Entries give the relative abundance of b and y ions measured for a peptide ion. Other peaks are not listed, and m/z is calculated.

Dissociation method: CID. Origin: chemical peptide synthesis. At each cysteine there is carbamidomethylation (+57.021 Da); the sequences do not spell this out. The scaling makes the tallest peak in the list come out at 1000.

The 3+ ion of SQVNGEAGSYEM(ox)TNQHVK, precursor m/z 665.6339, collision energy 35
- 216.098,100 b2
- 315.166,40 b3
- 429.209,10 b4
- 615.273,20 b6
- 625.342,10 y5
- 626.785,10 y10^2
- 655.296,50 y11^2
- 690.814,80 y12^2
- 755.336,30 y13^2
- 783.846,160 y14^2
- 840.868,520 y15^2
- 875.360,10 b16^2
- 890.402,1000 y16^2

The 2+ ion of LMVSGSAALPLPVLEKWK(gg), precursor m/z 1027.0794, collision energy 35
- 447.235,50 y2
- 488.254,10 b5
- 575.330,80 y3
- 646.323,20 b7
- 668.903,40 y10^2
- 704.373,50 y4
- 717.360,100 b8
- 783.456,10 y13^2
- 811.967,150 y14^2
- 817.457,100 y5
- 830.444,150 b9
- 855.483,60 y15^2
- 905.017,50 y16^2
- 927.497,20 b10
- 970.537,60 y17^2
- 1013.578,200 y7
- 1040.581,20 b11
- 1126.662,20 y8
- 1223.715,1000 y9
- 1236.702,30 b13
- 1336.799,170 y10
- 1407.836,110 y11
- 1478.873,50 y12
- 1565.905,20 y13
- 1606.924,10 b16
- 1622.927,20 y14
- 1709.958,10 y15
- 1793.003,30 b17

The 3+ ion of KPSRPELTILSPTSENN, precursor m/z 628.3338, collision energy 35
- 226.155,30 b2
- 247.104,91 y2
- 376.146,30 y3
- 404.737,45 b7^2
- 455.261,91 b8^2
- 463.178,91 y4
- 469.288,30 b4
- 511.803,303 b9^2
- 564.226,76 y5
- 566.341,30 b5
- 568.345,576 b10^2
- 611.861,727 b11^2
- 660.388,45 b12^2
- 661.279,364 y6
- 710.912,576 b13^2
- 748.311,273 y7
- 754.428,379 b14^2
- 818.949,985 b15^2
- 829.423,45 y15^2
- 861.395,61 y8
- 875.970,1000 b16^2
- 877.950,167 y16^2

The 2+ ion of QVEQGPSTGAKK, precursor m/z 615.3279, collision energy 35
- 228.134,23 b2
- 275.208,91 y2
- 357.177,91 b3
- 373.214,45 y8^2
- 437.243,45 y9^2
- 485.235,114 b4
- 501.764,68 y10^2
- 542.257,159 b5
- 551.299,682 y11^2
- 591.346,45 y6
- 726.342,23 b7
- 745.420,23 y8
- 827.389,23 b8
- 873.479,205 y9
- 955.448,795 b10
- 1002.521,68 y10
- 1083.543,1000 b11
- 1101.590,205 y11

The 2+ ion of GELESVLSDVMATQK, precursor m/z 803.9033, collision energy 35
- 275.171,40 y2
- 300.155,80 b3
- 376.219,220 y3
- 396.700,20 y7^2
- 429.198,120 b4
- 447.256,320 y4
- 496.758,40 y9^2
- 516.230,60 b5
- 546.292,20 y10^2
- 578.297,340 y5
- 589.808,50 y11^2
- 615.298,530 b6
- 654.329,50 y12^2
- 677.365,80 y6
- 710.871,280 y13^2
- 728.383,310 b7
- 775.393,1000 y14^2
- 792.392,240 y7
- 815.415,50 b8
- 879.424,730 y8
- 930.441,110 b9
- 992.508,850 y9
- 1029.510,210 b10
- 1091.577,120 y10
- 1160.550,260 b11
- 1178.609,180 y11
- 1231.588,230 b12
- 1307.651,20 y12
- 1332.635,110 b13
- 1460.694,80 b14

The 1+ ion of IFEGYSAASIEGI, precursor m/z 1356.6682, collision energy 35
- 390.202,16 b3
- 610.287,62 b5
- 660.356,62 y7
- 747.388,94 y8
- 768.356,94 b7
- 839.393,500 b8
- 910.452,94 y9
- 926.425,219 b9
- 967.473,109 y10
- 1039.510,453 b10
- 1096.516,156 y11
- 1168.552,1000 b11
- 1225.573,422 b12
- 1243.584,62 y12